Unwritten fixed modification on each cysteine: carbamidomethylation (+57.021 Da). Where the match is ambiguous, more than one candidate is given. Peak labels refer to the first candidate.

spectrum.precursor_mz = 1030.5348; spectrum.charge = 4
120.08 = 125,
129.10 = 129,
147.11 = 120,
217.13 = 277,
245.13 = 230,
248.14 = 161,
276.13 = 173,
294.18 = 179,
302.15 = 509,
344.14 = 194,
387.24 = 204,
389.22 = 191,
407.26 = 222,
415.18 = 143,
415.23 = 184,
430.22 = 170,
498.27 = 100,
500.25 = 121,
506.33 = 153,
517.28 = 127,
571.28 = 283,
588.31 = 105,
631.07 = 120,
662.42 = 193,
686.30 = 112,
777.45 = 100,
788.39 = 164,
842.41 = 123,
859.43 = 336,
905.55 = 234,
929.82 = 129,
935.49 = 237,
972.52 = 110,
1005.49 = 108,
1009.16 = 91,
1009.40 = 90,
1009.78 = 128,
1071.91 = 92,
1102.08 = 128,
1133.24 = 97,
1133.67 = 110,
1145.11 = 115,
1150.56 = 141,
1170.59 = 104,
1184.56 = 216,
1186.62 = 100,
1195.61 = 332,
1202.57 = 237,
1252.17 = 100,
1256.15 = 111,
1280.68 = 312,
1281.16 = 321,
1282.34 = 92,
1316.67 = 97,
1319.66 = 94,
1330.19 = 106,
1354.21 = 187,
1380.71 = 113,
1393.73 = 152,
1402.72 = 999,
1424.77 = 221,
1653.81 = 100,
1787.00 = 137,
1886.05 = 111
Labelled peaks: immonium F at 120.08 | y1-H2O at 129.10 | y1 at 147.11 | int. PF-CO at 217.13 | int. PF at 245.13 | a2 at 248.14 | b2 at 276.13 | y2 at 294.18 | int. PFG at 302.15 | int. IDD at 344.14 | b3 at 389.22 | y3 at 407.26 | int. AIDD at 415.18 | int. IPFG at 415.23 | b4-NH3 at 500.25 | y4 at 506.33 | b4 at 517.28 | b5-NH3 at 571.28 | b5 at 588.31 | y6 at 662.42 | y7 at 777.45 | b7 at 788.39 | b8-NH3 at 842.41 | b8 at 859.43 | y8 at 905.55 | y25 3+ at 935.49 | b9 at 972.52 | y10 at 1133.67 | b11-H2O at 1184.56 | y21-H2O 2+ at 1186.62 | y21 2+ at 1195.61 | b11 at 1202.57 | y23 2+ at 1280.68 | y24 2+ at 1354.21 | y25-H2O 2+ at 1393.73 | y25 2+ at 1402.72 | y12 at 1424.77 | y16 at 1886.05
Top candidate: QFLQAAEAIDDIPFGITSNSDVFSKYQLDKDGVVLFK
Reliability: 0.99
Elemental formula: C189H288N44O59
Calculated monoisotopic mass: 4118.0888 Da
Precursor error: +5.2 ppm
Backbone bonds with an ion: 22 of 36
Protein match: Protein disulfide-isomerase (P4HB, P07237)
Position in protein: 171-207
Organism: Homo sapiens
Precursor neutral mass: 4118.110 Da
Residues the ladder does not order: Q1-F2, A6-E7, G15-I16, T17-D21, V22-K25, Y26-Q27, L28-D29, G32-V33

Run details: Taxonomy: Homo sapiens. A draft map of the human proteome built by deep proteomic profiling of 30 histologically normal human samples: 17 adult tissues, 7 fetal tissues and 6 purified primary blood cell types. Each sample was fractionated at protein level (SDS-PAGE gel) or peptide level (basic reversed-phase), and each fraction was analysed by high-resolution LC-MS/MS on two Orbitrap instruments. Experimental condition: clinical group: histologically normal; time: fetal; material: liver; extract: basic reversed-phase peptide fractionation; method: basic reversed-phase fractionation, LTQ Orbitrap Elite; fraction: 01. Cleaved with trypsin. Peptide fragmentation: HCD.